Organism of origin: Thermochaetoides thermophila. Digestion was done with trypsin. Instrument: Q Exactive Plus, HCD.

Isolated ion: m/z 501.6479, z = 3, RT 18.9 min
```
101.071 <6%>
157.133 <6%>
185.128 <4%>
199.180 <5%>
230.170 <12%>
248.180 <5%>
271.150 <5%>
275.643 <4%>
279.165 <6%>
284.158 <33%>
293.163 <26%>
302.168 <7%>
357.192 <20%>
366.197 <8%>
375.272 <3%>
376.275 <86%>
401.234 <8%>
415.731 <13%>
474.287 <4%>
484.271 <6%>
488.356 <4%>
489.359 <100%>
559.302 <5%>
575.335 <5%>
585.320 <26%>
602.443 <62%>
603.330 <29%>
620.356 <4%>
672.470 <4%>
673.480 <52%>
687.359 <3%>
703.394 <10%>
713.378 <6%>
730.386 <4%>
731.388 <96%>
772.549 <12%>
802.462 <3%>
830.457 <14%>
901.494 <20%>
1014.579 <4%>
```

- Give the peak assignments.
  101.071 [Imm-Q], 157.133 [internal AL-CO], 185.128 [internal AL], 230.170 [whole tag], 376.275 [y1], 401.234 [b2], 474.287 [a3], 484.271 [b3-H2O], 489.359 [y2], 575.335 [a4], 585.320 [b4-H2O], 602.443 [y3], 603.330 [b4], 673.480 [y4], 703.394 [a5], 713.378 [b5-H2O], 731.388 [b5], 772.549 [y5], 802.462 [a6], 830.457 [b6], 901.494 [b7], 1014.579 [b8]

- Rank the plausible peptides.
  {"(+229.16)-GNTTQVALIK(+229.16)": 0.99}

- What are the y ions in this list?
  y1, y2, y3, y4 and y5.